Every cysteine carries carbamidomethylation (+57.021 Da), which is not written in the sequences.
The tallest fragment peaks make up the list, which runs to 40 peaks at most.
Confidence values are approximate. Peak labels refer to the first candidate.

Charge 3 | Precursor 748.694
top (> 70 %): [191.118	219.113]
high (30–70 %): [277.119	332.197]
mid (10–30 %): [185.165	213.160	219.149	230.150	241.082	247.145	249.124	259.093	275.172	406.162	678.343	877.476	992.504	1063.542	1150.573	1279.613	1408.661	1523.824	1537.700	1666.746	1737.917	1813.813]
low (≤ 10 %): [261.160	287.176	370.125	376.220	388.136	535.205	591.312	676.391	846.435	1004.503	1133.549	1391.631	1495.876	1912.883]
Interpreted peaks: 275.172 = y2 +KQ; 376.220 = y3 +T; 591.312 = y5 +SQ; 678.343 = y6 +S; 877.476 = y8 +KA; 992.504 = y9 +D; 1063.542 = y10 +A; 1150.573 = y11 +S; 1279.613 = y12 +E; 1408.661 = y13 +E; 1537.700 = y14 +E; 1666.746 = y15 +E; 1813.813 = y16 +F; 1912.883 = y17 +V; 219.113 = b2 +AF; 332.197 = b3 +I; 1133.549 = y11-NH3; 1391.631 = y13-NH3; 191.118 = a2; 185.165 = internal IV-CO; 213.160 = internal IV; 219.149 = internal VF-CO; 230.150 = internal TK; 241.082 = internal EE-H2O; 247.145 = internal VF; 249.124 = internal FE-CO; 259.093 = internal EE; 261.160 = internal FI; 277.119 = internal FE; 370.125 = internal EEE-H2O; 388.136 = internal EEE; 406.162 = internal FEE; 535.205 = internal FEEE
Peptide: AFIVFEEEESADKASSQTKQ (secure)
Modified residues: none | Molecular formula: C97H150N24O37 | Explained intensity: 91% | Cleavages seen: 15 of 19 | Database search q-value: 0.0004 | From protein: RRM domain-containing protein (sqd-1, Q4W5P0) | Stretches of unproven order: A1-F2, K13-A14, S16-Q17, K19-Q20

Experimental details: Material from Caenorhabditis elegans was analysed. The sample: strain: syp-4::ha(ie29); gfp::cosa-1(meIs8); genotype: HA-tagged SYP-4, GFP-tagged COSA-1; material: meiotic nuclei from germline; time: young adult (48 hours after L1); medium: peptone-enriched nematode growth medium with E. coli OP50; treatment: bait: anti-HA antibody (SYP-4::HA); extract: anti-HA immunoprecipitation, in-gel digestion. For digestion, chymotrypsin was used.